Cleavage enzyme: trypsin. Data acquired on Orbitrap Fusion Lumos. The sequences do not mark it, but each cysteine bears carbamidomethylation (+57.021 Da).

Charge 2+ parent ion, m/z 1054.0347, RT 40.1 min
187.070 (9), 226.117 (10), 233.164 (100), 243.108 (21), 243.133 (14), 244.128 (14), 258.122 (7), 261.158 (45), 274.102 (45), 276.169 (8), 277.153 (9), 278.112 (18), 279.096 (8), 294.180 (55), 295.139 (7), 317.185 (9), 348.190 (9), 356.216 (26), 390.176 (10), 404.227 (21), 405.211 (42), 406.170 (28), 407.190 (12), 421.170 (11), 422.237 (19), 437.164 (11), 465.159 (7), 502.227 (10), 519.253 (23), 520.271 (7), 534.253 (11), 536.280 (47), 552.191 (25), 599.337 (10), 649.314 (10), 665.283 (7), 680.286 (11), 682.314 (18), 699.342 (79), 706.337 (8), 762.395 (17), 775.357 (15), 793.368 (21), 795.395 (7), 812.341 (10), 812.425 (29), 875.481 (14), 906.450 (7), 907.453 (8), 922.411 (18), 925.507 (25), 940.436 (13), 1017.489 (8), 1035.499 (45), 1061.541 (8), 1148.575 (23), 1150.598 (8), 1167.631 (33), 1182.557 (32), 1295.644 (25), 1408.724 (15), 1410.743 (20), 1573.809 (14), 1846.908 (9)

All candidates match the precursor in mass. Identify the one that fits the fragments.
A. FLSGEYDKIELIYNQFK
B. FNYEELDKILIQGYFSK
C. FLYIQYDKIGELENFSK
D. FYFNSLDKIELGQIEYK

Best fit: A

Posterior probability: 0.99
Peak labels:
a2	233.164
y5	699.342
y2	294.180
y4	536.280
int. SGE	274.102
b9-H2O	1035.499
b2	261.158
b4	405.211
y9	1167.631
b10	1182.557
y6	812.425
int. YNQ	406.170
int. IEL	356.216
b11	1295.644
y7	925.507
y4-NH3	519.253
int. NQ	243.108
y3-H2O	404.227
y11	1410.743
y3	422.237
int. YN	278.112
y5-NH3	682.314
b12	1408.724
int. DK	244.128
int. IE	243.133
y12	1573.809
b8	940.436
int. YDK	407.190
b5	534.253
int. SGEY	437.164
b7	812.341
int. NQF	390.176
int. GE	187.070
b3	348.190
y15	1846.908
y2-NH3	277.153
y9-NH3	1150.598
int. YD	279.096
y2-H2O	276.169
b15 2+	907.453
int. GEYD	465.159
int. YDKI	520.271
y6-NH3	795.395